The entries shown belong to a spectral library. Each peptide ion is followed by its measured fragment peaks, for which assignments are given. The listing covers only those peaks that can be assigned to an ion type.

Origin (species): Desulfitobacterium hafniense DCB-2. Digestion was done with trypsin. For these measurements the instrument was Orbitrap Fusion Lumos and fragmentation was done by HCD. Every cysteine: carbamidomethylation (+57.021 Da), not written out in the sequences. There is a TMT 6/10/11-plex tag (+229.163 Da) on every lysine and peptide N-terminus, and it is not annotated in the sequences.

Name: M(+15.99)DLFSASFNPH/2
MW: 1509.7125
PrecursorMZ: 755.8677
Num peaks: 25
110.072 42 Imm-H
120.081 38 Imm-F
156.077 100 y1
230.171 25 intact tag
235.120 82 y2-H2O
253.131 69 y2
377.207 3 b1
428.237 42 b2-CH4SO
492.236 16 b2
541.322 22 b3-CH4SO
577.326 5 a3
605.320 17 b3
688.391 33 b4-CH4SO
752.388 16 b4
775.423 27 b5-CH4SO
821.411 6 b5-H2O
839.422 10 b5
846.460 23 b6-CH4SO
910.456 6 b6
933.492 41 b7-CH4SO
979.480 14 b7-H2O
997.492 16 b7
1080.563 8 b8-CH4SO
1194.604 36 b9-CH4SO
1258.598 5 b9
Estimated probability: 99%